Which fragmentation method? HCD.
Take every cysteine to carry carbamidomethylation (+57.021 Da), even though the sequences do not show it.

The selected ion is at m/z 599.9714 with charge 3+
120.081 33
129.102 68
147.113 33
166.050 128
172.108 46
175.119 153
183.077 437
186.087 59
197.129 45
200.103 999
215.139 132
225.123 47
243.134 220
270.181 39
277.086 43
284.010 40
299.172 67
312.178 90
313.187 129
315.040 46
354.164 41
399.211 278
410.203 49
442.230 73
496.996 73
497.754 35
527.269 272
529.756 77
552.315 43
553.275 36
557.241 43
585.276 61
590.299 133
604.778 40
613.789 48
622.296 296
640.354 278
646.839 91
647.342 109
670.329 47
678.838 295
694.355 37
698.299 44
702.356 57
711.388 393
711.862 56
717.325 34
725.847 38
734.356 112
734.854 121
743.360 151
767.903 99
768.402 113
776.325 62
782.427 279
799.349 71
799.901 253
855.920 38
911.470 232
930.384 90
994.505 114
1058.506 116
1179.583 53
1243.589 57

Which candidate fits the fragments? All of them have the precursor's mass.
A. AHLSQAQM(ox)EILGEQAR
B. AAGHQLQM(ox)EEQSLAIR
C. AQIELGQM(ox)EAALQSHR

Candidate C. For the b and y ions, the match counts are 1 for A, 3 for B and 18 for C.

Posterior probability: 0.99
Ions assigned:
ion	m/z
b2	200.103
b2-NH3	183.077
y6	711.388
y11^2+	622.296
y12^2+	678.838
y7	782.427
y3	399.211
y5	640.354
y4	527.269
y14^2+	799.901
y8	911.470
internal-IE	243.134
y1	175.119
y13^2+	743.360
y11-CH4SO^2+	590.299
internal-IE-CO	215.139
b3	313.187
y13-NH3^2+	734.854
y9	1058.506
y9-CH4SO	994.505
y14-CH4SO^2+ 13C	768.402
y13-H2O^2+	734.356
y12-CH4SO^2+ 13C	647.342
y14-CH4SO^2+	767.903
y12-CH4SO^2+	646.839
y2	312.178
y9^2+	529.756
b4	442.230
internal-LGQ	299.172
y10-NH3^2+	585.276
internal-GQ	186.087
y11	1243.589
y11-CH4SO	1179.583
y11-NH3^2+	613.789
internal-IE-H2O	225.123
y12-NH3^2+	670.329
a2	172.108
internal-M(ox)E	277.086
y9-CH4SO^2+	497.754